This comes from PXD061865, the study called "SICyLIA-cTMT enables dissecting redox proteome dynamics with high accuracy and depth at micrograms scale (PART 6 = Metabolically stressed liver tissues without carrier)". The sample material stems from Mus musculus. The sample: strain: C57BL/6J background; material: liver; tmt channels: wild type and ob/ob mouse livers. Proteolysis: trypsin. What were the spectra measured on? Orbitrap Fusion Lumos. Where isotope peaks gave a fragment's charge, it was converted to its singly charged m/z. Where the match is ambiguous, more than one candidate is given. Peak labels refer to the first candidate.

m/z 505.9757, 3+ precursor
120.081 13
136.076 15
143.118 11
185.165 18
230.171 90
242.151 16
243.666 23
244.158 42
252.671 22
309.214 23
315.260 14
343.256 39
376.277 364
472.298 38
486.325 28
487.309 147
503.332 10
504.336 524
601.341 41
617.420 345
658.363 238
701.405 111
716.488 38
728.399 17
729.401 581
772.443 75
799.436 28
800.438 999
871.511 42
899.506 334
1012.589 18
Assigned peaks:
230.171  intact tag
242.151  int LQ
244.158  y2-NH3++
252.671  y2++
309.214  y3++
315.260  a1
343.256  b1
376.277  y1
472.298  b2
486.325  y2-H2O
487.309  y2-NH3
504.336  y2
601.341  b3
617.420  y3
658.363  b4
701.405  a5
716.488  y4
729.401  b5
772.443  a6
800.438  b6
871.511  a7
899.506  b7
1012.589  b8
Best hit: (+229.16)-IQ(+0.98)EGAAVLQK(+229.16), probability 99%
Molecular formula: C62[13C]8H120N14[15N]2O20
Calculated monoisotopic mass: 1514.9074 Da
Error: -1.4 ppm
Bond coverage: 9 of 9
Protein's organism: Mus musculus
Order taken from the database: none